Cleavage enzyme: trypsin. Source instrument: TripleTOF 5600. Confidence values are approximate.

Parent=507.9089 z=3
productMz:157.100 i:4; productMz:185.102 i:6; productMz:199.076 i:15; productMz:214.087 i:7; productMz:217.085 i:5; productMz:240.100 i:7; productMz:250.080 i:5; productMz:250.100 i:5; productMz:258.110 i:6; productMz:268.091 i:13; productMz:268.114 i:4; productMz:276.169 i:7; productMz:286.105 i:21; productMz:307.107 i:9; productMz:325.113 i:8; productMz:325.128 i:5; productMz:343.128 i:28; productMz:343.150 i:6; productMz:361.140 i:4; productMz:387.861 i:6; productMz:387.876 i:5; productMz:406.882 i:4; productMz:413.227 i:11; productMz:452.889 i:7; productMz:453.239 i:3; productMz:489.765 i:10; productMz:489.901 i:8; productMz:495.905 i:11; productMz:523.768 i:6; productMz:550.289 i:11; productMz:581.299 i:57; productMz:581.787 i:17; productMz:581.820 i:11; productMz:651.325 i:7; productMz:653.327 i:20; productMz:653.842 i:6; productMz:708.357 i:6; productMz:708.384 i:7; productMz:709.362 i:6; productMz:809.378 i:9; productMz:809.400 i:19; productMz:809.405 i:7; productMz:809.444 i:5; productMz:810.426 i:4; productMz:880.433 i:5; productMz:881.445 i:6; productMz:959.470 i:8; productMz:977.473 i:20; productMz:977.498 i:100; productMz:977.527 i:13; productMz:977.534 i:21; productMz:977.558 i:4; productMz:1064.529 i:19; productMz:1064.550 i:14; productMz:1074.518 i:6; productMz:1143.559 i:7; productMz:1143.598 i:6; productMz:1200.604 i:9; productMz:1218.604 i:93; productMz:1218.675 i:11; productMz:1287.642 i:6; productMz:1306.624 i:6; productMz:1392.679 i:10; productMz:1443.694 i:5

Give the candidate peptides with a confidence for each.
[Acetyl]-SSSGPSPATGTHHTR, confident, 99%

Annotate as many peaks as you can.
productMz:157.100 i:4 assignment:unassigned; productMz:185.102 i:6 assignment:unassigned; productMz:199.076 i:15 assignment:b2-H2O; productMz:214.087 i:7 assignment:unassigned; productMz:217.085 i:5 assignment:b2; productMz:240.100 i:7 assignment:unassigned; productMz:250.080 i:5 assignment:unassigned; productMz:250.100 i:5 assignment:unassigned; productMz:258.110 i:6 assignment:unassigned; productMz:268.091 i:13 assignment:unassigned; productMz:268.114 i:4 assignment:unassigned; productMz:276.169 i:7 assignment:y2; productMz:286.105 i:21 assignment:b3-H2O; productMz:307.107 i:9 assignment:unassigned; productMz:325.113 i:8 assignment:unassigned; productMz:325.128 i:5 assignment:unassigned; productMz:343.128 i:28 assignment:b4-H2O; productMz:343.150 i:6 assignment:unassigned; productMz:361.140 i:4 assignment:b4; productMz:387.861 i:6 assignment:unassigned; productMz:387.876 i:5 assignment:unassigned; productMz:406.882 i:4 assignment:unassigned; productMz:413.227 i:11 assignment:y3; productMz:452.889 i:7 assignment:unassigned; productMz:453.239 i:3 assignment:unassigned; productMz:489.765 i:10 assignment:unassigned; productMz:489.901 i:8 assignment:unassigned; productMz:495.905 i:11 assignment:unassigned; productMz:523.768 i:6 assignment:y10-H2O++; productMz:550.289 i:11 assignment:y4; productMz:581.299 i:57 assignment:y11++; productMz:581.787 i:17 assignment:unassigned; productMz:581.820 i:11 assignment:unassigned; productMz:651.325 i:7 assignment:y5; productMz:653.327 i:20 assignment:y13++; productMz:653.842 i:6 assignment:unassigned; productMz:708.357 i:6 assignment:y6; productMz:708.384 i:7 assignment:unassigned; productMz:709.362 i:6 assignment:unassigned; productMz:809.378 i:9 assignment:unassigned; productMz:809.400 i:19 assignment:y7; productMz:809.405 i:7 assignment:unassigned; productMz:809.444 i:5 assignment:unassigned; productMz:810.426 i:4 assignment:unassigned; productMz:880.433 i:5 assignment:y8; productMz:881.445 i:6 assignment:unassigned; productMz:959.470 i:8 assignment:y9-H2O; productMz:977.473 i:20 assignment:unassigned; productMz:977.498 i:100 assignment:y9; productMz:977.527 i:13 assignment:unassigned; productMz:977.534 i:21 assignment:unassigned; productMz:977.558 i:4 assignment:unassigned; productMz:1064.529 i:19 assignment:y10; productMz:1064.550 i:14 assignment:unassigned; productMz:1074.518 i:6 assignment:unassigned; productMz:1143.559 i:7 assignment:y11-H2O; productMz:1143.598 i:6 assignment:unassigned; productMz:1200.604 i:9 assignment:y12-H2O; productMz:1218.604 i:93 assignment:y12; productMz:1218.675 i:11 assignment:unassigned; productMz:1287.642 i:6 assignment:y13-H2O; productMz:1306.624 i:6 assignment:unassigned; productMz:1392.679 i:10 assignment:y14; productMz:1443.694 i:5 assignment:unassigned

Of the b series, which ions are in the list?
b2 and b4.

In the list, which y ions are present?
y2, y3, y4, y5, y6, y7, y8, y9, y10, y11, y12, y13 and y14.